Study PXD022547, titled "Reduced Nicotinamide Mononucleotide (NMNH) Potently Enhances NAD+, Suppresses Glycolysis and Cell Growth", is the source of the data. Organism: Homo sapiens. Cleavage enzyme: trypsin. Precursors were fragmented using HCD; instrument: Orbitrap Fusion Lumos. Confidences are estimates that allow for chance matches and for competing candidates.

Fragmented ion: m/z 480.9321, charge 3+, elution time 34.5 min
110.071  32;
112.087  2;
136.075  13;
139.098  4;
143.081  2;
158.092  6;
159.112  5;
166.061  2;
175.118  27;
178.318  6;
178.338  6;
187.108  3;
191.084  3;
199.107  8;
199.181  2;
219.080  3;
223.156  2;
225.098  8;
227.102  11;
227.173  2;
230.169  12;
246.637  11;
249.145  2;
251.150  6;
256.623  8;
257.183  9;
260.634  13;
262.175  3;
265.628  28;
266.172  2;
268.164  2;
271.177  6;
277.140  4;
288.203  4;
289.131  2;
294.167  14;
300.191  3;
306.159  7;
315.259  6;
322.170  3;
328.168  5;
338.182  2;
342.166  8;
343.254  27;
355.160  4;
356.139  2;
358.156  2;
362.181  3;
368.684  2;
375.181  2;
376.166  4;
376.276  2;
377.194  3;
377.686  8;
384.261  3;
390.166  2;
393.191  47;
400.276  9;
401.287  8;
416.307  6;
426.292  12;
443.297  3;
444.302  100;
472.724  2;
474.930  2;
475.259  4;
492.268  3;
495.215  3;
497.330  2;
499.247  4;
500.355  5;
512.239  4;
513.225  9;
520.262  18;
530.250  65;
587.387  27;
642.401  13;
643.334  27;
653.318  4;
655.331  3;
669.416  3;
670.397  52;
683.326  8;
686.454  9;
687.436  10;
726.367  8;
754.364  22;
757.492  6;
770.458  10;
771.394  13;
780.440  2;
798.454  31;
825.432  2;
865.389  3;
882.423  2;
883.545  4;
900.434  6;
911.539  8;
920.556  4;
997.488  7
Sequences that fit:
1) (+229.16)-LTPEQLHSMR, 99%
Mods: a TMT 6/10/11-plex tag on the N-terminus
Molecular formula: C59[13C]4H106N17[15N]O18S
Calculated mass: 1439.7758 Da
Mass error: -0.9 ppm
Bonds covered: 9 of 9
Source protein: Cytochrome c oxidase assembly factor 3 homolog, mitochondrial (COA3, Q9Y2R0)
Position in protein: 30-39
Measured neutral mass: 1439.774 Da
Fragment annotation: imm. H (110.071), imm. R-17 (112.087), y1-17 (158.092), y1 (175.118), internal SM-28 (191.084), internal TP (199.107), internal SM (219.080), internal LH-28 (223.156), internal HS (225.098), internal PE (227.102), tag ion (230.169), internal LH (251.150), y4-18^2+ (256.623), y4^2+ (265.628), y2-17 (289.131), y2 (306.159), a1 (315.259), y5^2+ (322.170), internal LHS (338.182), b1 (343.254), internal PEQ (355.160), internal HSM (356.139), y3-18 (375.181), y3-17 (376.166), y6-18^2+ (377.194), y6-17^2+ (377.686), y3 (393.191), a2 (416.307), b2-18 (426.292), b2 (444.302), precursor-18^3+ (474.930), precursor-17^3+ (475.259), y8^2+ (499.247), y4-18 (512.239), y4-17 (513.225), y4 (530.250), a4 (642.401), y5 (643.334), b4 (670.397), y6-17 (754.364), a5 (770.458), y6 (771.394), b5-18 (780.440), b5 (798.454), y7-18 (882.423), a6 (883.545), y7 (900.434), b6 (911.539), y8 (997.488)